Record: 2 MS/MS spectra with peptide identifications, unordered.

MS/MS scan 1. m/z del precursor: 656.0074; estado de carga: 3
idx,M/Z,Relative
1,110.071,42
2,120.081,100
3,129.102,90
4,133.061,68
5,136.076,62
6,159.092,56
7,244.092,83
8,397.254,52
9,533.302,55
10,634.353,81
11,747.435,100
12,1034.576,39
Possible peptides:
* DQLGGWFQSSLLTSVATR	0.90
Protein match: Isoleucine--tRNA ligase, mitochondrial (Iars2, Q8BIJ6)
Protein positions: 626-643
Observed mass: 1965.000 Da
Explained peaks: 120.081 (Imm-F), 159.092 (Imm-W), 244.092 (b2), 533.302 (y5), 634.353 (y6), 747.435 (y7), 1034.576 (y10)

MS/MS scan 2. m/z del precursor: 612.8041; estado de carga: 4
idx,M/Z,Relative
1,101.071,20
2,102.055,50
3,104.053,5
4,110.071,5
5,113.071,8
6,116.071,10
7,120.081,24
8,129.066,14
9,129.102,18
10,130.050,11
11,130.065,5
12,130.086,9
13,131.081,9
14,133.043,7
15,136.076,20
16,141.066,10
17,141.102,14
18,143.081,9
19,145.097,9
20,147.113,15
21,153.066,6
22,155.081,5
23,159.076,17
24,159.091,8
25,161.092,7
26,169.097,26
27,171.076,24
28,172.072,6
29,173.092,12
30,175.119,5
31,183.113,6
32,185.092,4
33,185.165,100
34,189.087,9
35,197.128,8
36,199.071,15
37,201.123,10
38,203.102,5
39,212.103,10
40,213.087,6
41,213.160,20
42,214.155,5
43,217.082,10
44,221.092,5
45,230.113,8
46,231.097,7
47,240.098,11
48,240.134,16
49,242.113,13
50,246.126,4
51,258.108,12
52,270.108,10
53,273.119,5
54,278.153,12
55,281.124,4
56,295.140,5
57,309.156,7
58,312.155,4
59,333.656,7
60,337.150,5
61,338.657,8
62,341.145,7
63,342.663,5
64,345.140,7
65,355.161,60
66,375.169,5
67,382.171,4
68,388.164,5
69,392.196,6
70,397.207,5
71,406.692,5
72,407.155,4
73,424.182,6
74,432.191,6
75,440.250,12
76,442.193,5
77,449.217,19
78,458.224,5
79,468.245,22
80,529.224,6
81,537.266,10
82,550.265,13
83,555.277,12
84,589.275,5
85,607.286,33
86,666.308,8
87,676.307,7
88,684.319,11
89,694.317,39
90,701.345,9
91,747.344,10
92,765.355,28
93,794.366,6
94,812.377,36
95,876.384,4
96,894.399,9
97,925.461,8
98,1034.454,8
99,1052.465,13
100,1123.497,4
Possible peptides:
* VIPAADLSEQISTAGTEASGTGNMK	0.99
Observed mass: 2447.187 Da
Explained peaks: 101.071 (Imm-Q), 102.055 (Imm-E), 104.053 (Imm-M), 129.102 (y1-H2O), 130.086 (y1-NH3), 147.113 (y1), 185.165 (a2), 212.103 (internal TAG-H2O), 213.160 (b2), 230.113 (internal TAG), 240.134 (internal PAA), 258.108 (internal AAD), 273.119 (internal TGN), 278.153 (y2), 295.140 (y6-H2O++), 338.657 (y7-H2O++), 345.140 (internal SEQ), 355.161 (internal PAAD), 375.169 (y3-NH3), 392.196 (y3), 432.191 (y4-NH3), 449.217 (y4), 458.224 (internal LSEQ), 468.245 (internal PAADL), 550.265 (y5), 555.277 (internal PAADLS), 589.275 (y6-H2O), 607.286 (y6), 676.307 (y7-H2O), 694.317 (y7), 747.344 (y8-H2O), 765.355 (y8), 876.384 (y9-H2O), 894.399 (y9), 1034.454 (y11-H2O), 1052.465 (y11), 1123.497 (y12)

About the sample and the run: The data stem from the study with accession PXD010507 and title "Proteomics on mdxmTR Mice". This one is from Mus musculus. Muscle homogenised in ammonium bicarbonate, desalted, RapiGest denaturation, TCEP reduction, iodoacetamide alkylation, overnight trypsin digestion; nano-LC (Ultimate 3000, 120 min) on Q Exactive, DDA top-10, HCD NCE 30. Sample conditions: strain: mdxmTR; material: skeletal muscle. Enzyme: trypsin. Source instrument: Q Exactive.